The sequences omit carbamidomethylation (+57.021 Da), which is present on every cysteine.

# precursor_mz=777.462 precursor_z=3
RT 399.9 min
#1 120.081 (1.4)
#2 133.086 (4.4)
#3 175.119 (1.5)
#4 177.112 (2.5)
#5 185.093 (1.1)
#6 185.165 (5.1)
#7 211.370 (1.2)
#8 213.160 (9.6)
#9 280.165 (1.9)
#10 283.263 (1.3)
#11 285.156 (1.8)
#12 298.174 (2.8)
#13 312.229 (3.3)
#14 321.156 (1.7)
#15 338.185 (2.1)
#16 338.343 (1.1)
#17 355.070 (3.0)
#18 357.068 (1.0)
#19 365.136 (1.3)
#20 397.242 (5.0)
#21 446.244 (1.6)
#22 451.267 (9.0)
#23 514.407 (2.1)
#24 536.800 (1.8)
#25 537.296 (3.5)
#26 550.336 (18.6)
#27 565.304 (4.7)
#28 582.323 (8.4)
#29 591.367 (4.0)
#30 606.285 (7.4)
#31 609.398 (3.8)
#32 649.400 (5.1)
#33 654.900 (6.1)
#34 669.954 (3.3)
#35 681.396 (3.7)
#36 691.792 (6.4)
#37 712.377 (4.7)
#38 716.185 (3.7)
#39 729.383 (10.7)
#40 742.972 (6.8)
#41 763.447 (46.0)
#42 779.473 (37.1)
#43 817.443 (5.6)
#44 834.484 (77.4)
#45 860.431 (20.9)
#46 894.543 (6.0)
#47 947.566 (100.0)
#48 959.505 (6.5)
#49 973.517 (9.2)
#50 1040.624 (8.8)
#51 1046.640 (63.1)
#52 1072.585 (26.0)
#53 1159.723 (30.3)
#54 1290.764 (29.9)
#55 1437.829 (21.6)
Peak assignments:
* 175.119 = y1+
* 338.185 = y2+
* 451.267 = y3+
* 550.336 = y4+
* 649.400 = y5+
* 763.447 = y6+
* 834.484 = y7+
* 947.566 = y8+
* 1046.640 = y9+
* 1159.723 = y10+
* 1290.764 = y11+
* 1437.829 = y12+
* 213.160 = b2+
* 312.229 = b3+
* 609.398 = b6+
* 1040.624 = b10+
* 321.156 = y2-NH3+
* 185.165 = a2+
* 185.093 = int(PS)
* 280.165 = int(PSI-H2O)
* 285.156 = int(VNA)
* 298.174 = int(PSI)
* 397.242 = int(VPSI)
* 582.323 = int(PSIVNA)
* 120.081 = imm F
Peptide call: LVVPSIVNAFMLVLANVVLYR
Est. probability: 99%
Elemental formula: C111H184N26O26S
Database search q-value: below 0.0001
Protein: GAP40 (BN1205_001980, B9PRA3)
Residues: 97-117

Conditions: Species listed for the study: Homo sapiens and Toxoplasma gondii RH. Sample details: strain: RH AP2XII-1 mAID / AP2XI-2 mAID; material: infected human foreskin fibroblast cells; genotype: AP2XII-1 and AP2XI-2 conditional double knockdown (auxin-inducible degron); treatment: indole-3-acetic acid (AP2 depletion); time: 48 h; medium: DMEM with 10% fetal bovine serum. The digest was prepared with trypsin. The instrument in this experiment was Q Exactive HF.